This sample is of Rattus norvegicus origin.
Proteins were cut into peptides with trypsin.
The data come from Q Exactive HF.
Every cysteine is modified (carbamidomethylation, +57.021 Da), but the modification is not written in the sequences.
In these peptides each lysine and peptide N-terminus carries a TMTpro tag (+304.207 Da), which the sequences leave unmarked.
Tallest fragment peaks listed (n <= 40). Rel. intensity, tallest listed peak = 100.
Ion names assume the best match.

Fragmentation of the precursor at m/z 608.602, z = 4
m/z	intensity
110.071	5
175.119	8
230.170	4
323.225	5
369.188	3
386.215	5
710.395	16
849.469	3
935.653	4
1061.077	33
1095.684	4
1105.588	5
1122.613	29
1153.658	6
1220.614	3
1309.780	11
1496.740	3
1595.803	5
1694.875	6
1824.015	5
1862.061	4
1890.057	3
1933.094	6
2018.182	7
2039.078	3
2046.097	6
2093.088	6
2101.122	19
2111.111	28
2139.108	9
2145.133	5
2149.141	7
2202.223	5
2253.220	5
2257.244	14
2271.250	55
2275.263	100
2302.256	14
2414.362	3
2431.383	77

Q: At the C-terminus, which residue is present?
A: R, arginine.

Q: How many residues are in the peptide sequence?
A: It contains 15 residues.

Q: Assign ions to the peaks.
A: 175.119: y1 +R, 386.215: y3 +PN, 710.395: y6 +PNI, 1122.613: y9 +QQR, 1496.740: y12 +CVD, 1595.803: y13 +V, 1694.875: y14 +V, 935.653: b3 +KVV, 1095.684: b4 +C, 1309.780: b6 +VD, 1933.094: b11, 369.188: y3-NH3, 849.469: y7-NH3, 1105.588: y9-NH3, 1220.614: y10-NH3, 2431.383: precursor

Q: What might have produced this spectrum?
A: KVVCVDQQRPNIPNR [99%]

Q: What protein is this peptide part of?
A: Activin receptor type-1 (Acvr1, P80201), residues 446 to 460.